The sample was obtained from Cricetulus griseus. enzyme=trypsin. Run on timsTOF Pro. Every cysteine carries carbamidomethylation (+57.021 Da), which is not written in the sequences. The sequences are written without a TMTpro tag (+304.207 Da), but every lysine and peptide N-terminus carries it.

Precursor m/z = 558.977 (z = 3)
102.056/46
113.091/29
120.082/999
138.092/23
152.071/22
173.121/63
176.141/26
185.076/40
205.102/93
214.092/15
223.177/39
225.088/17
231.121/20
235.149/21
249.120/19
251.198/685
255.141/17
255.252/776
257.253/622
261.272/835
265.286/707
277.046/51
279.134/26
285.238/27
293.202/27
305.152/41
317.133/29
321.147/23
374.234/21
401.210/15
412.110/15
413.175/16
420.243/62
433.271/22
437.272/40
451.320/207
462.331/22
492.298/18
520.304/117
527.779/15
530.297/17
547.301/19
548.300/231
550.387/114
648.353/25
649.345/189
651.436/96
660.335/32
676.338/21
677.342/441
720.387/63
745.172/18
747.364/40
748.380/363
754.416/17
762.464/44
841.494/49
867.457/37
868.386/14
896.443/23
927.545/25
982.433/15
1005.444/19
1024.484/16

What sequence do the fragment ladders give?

Precursor at m/z 558.977 and 3+, hence neutral mass 1673.909 Da.

The y ladder begins at 19.018 (water plus a proton) and is read from the C-terminus:
y1 451.320: +432.302 = K(+304.21)
y2 550.387: +99.067 = V
y3 651.436: +101.049 = T
y5 927.545: +276.109 = a gap that fits E + F (order open)
Subtract the last y ion from the whole peptide (MH+): 747.37 = a gap (residues unknown)

Here is the b series, read from the N-terminus and starting from a proton (1.007):
b1 420.243: +419.236 = D with the terminal +304.21
b2 548.300: +128.057 = Q
b3 677.342: +129.042 = E
b4 748.380: +71.038 = A
b6 1024.484: +276.104 = a gap that fits E + F (order open)
End of the b ladder to MH+ - H2O: 632.42 = a gap (residues unknown)

Combined: DQEA<276.104>TVK. These steps give only the mass of each gap.

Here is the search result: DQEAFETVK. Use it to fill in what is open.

276.104 Da is FE, whose residues add up to 276.111.
Peptide mass: 1673.912 Da (calculated).

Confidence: 99%
Interpreted peaks: immonium E 102.056; immonium F 120.082; b1+ 420.243; y1+ 451.320; a2+ 520.304; b2+ 548.300; y2+ 550.387; a3+ 649.345; y3+ 651.436; b3+ 677.342; a4+ 720.387; b4+ 748.380; y4-H2O+ 762.464; y5+ 927.545; b6+ 1024.484